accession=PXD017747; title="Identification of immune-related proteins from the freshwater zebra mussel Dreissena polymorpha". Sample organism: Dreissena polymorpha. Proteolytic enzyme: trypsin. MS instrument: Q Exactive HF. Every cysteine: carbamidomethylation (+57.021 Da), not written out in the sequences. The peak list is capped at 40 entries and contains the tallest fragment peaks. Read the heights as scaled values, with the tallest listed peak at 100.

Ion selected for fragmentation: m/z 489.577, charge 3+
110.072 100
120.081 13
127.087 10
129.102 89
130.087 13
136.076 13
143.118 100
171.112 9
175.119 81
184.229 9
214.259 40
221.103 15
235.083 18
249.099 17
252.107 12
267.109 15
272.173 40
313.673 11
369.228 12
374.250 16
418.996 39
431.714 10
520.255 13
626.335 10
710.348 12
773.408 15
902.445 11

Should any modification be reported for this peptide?
Negative.

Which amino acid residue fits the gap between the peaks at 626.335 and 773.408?
They sit 147.073 apart, and that matches phenylalanine (F) (residue mass 147.068).

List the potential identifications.
GIEQHEFHDKAR, 99%

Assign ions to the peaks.
175.119: y1 | 374.250: y3 | 626.335: y5 | 313.673: y5^2+ | 773.408: y6 | 902.445: y7 | 520.255: y8^2+ | 171.112: b2 | 143.118: a2 | 249.099: int. HE-18 | 267.109: int. HE | 110.072: imm. H | 120.081: imm. F

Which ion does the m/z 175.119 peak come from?
Assignment for m/z 175.119: y1, i.e. the last residue (R), charge 1+.